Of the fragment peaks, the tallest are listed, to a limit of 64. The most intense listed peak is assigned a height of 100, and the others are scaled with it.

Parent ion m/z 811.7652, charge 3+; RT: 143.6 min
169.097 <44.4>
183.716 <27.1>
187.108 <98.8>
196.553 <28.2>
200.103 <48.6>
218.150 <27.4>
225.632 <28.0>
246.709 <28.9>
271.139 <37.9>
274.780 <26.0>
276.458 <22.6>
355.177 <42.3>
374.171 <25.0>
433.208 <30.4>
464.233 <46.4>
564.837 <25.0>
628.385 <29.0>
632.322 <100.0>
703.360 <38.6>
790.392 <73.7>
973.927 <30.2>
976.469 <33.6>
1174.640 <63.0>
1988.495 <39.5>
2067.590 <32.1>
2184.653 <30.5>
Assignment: AQALSPHPLSLLASAWSAPAWMK
Probability correct: 0.90
Formula: C113H173N29O29S | Share of listed intensity explained: 40% | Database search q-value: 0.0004 | Protein: Glucosylceramidase (GBA1, A0A671WHI4) | Taxon: Sparus aurata
Identified fragments: 632.32 y5, 790.39 y7, 200.10 b2, 464.23 y3, 355.18 internal PAW, 703.36 y6, 271.14 b3, 976.47 y8

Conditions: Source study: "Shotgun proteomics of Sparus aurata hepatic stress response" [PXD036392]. organism=Sparus aurata. Recorded for this sample: material: liver; trial: hypoxia; time: 48 h. Proteolysis was carried out with trypsin. Spectra were acquired on Q Exactive.